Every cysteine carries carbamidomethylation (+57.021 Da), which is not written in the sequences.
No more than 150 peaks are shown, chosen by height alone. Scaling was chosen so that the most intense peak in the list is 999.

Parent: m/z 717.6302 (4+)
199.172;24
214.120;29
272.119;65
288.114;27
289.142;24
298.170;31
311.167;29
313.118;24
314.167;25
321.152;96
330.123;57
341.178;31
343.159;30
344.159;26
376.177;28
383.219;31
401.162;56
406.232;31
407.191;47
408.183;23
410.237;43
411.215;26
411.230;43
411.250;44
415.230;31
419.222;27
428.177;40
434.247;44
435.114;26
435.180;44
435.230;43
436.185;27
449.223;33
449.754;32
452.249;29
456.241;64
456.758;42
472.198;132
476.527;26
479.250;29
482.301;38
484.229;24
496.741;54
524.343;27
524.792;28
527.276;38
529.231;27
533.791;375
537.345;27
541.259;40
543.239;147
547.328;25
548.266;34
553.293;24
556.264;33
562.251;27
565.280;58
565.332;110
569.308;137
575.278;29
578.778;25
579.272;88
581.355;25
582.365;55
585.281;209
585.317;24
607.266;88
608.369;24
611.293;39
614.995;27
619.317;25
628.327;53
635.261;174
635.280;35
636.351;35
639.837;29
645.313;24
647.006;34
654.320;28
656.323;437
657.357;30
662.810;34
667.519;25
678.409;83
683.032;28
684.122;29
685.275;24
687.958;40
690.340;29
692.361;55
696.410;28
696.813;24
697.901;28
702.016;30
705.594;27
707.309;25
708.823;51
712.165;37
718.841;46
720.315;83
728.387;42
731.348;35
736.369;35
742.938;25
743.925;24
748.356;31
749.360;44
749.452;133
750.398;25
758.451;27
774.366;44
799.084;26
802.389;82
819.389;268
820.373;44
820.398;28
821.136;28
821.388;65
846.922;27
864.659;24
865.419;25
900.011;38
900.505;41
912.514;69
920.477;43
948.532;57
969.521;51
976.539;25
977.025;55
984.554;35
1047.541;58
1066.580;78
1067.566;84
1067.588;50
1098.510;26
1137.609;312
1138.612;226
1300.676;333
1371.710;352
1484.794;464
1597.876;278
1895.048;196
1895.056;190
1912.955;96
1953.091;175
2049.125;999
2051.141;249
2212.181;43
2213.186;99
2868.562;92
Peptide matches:
1. AIAEAEAYPGPSLIIAYAPCINHGIKK, 99%
PTMs: only the fixed ones; Calculated monoisotopic mass: 2866.5051 Da; Precursor error: -4.7 ppm; Bonds covered: 15 of 26; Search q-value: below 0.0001; Observed mass: 2866.492 Da; Residues whose order the peaks leave open: A1-A5, P11-L13, C20-I21, H23-K27
Identified fragments: 582.37 (y5+); 696.41 (y6+); 969.52 (y8+); 1066.58 (y9+); 533.79 (y9++); 1137.61 (y10+); 569.31 (y10++); 1300.68 (y11+); 1371.71 (y12+); 1484.79 (y13+); 1597.88 (y14+); 1895.06 (y17+); 976.54 (y18++); 2049.13 (y19+); 2212.18 (y20+); 456.24 (b5+); 585.28 (b6+); 656.32 (b7+); 819.39 (b8+); 628.33 (a7+); 314.17 (int. IAE); 401.16 (int. AEAE); 452.25 (int. PGPSL); 524.34 (int. PSLII); 565.33 (int. PGPSLI); 820.40 (b8+ iso1); 1067.59 (y9+ iso1); 1138.61 (y10+ iso1); 2213.19 (y20+ iso1)

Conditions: The protein sample was treated with trypsin for digestion.